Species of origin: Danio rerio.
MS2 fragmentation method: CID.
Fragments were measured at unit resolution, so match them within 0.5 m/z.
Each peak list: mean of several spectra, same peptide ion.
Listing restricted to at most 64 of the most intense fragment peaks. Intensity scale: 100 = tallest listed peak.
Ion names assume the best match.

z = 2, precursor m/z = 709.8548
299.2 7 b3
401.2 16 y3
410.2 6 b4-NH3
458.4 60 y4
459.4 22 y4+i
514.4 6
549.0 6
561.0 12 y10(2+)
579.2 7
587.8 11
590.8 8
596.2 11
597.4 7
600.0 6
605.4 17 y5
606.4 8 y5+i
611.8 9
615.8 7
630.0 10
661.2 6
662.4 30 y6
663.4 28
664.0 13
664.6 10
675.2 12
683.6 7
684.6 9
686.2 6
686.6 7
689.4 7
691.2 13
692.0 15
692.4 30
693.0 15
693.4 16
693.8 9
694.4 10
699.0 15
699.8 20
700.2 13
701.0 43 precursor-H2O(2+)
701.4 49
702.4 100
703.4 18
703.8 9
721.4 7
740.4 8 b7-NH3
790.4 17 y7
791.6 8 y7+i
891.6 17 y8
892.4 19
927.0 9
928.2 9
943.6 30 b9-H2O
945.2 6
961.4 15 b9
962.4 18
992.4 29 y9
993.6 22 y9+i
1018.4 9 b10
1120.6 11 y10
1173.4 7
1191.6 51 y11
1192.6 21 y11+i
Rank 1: VQAQTTQGFGPER (prob. 0.99)
Modifications: none
Share of listed intensity explained: 43%
Bonds covered: 9 of 12
Order taken from the database: V1-Q2, P11-R13